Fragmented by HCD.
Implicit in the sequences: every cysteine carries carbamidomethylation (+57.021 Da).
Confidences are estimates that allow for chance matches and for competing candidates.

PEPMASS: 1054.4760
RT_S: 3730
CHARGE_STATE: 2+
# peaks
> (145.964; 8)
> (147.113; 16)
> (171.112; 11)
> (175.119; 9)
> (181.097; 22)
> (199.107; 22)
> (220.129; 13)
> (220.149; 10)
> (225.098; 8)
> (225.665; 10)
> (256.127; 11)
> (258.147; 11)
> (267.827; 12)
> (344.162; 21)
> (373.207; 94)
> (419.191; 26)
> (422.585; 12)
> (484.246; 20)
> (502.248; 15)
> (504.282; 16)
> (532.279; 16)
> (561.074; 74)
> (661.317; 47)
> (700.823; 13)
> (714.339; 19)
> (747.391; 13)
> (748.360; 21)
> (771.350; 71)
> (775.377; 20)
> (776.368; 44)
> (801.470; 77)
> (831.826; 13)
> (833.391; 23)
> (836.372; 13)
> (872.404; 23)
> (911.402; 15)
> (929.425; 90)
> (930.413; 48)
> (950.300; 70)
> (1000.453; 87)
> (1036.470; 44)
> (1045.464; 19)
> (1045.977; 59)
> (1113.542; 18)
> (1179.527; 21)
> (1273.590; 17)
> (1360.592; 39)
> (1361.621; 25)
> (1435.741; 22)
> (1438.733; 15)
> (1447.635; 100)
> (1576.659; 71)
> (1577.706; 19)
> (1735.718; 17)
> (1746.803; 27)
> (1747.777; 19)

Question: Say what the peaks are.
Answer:
mz,ion
147.113,y1
373.207,y3
502.248,y4
714.339,y6
771.350,y7
872.404,y8
929.425,y9
1000.453,y10
1113.542,y11
1273.590,y12
1360.592,y13
1447.635,y14
1576.659,y15
1746.803,y17
199.107,b2
419.191,b4
532.279,b5
661.317,b6
748.360,b7
1179.527,b11
1735.718,b17
258.147,y2-H2O
484.246,y4-H2O
911.402,y9-H2O
836.372,y16-H2O++
181.097,b2-H2O
344.162,b3-H2O
171.112,a2
504.282,a5
1045.464,prec-H2O++
1045.977,prec-NH3++
256.127,int(TGP)

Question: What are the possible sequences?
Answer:
1. PTYGLESSCIAGTGPDEPEK, probability 0.99